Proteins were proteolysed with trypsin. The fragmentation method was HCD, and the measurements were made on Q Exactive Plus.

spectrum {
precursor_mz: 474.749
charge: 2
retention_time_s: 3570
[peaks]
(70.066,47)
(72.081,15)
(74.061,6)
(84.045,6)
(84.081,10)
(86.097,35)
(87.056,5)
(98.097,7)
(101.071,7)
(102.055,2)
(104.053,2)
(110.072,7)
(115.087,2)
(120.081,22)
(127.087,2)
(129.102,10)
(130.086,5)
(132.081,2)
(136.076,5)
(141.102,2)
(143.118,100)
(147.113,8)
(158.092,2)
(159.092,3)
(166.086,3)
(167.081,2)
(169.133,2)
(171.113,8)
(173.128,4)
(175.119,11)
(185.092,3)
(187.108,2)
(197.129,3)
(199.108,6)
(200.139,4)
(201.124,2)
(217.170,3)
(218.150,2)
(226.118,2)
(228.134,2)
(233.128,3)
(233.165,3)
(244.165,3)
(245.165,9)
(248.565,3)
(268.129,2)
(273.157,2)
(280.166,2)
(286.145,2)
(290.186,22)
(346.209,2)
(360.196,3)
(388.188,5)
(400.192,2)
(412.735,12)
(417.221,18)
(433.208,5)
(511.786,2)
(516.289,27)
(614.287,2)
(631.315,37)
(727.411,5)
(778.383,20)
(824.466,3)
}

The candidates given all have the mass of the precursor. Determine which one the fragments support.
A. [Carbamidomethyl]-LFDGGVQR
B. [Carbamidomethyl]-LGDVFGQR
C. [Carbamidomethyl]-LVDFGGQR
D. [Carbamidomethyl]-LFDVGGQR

D
Ion matches (b and y): 6 for A, 5 for B, 5 for C and 8 for D.

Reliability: probable, 90%
What each peak is:
72.08,immonium V
84.05,immonium Q-NH3
86.10,immonium L/I
101.07,immonium Q
120.08,immonium F
143.12,a1
158.09,y1-NH3
171.11,b1
175.12,y1
290.19,a2
360.20,y3
400.19,y4-NH3
417.22,y4
433.21,b3
516.29,y5
614.29,y6-NH3
631.32,y6
778.38,y7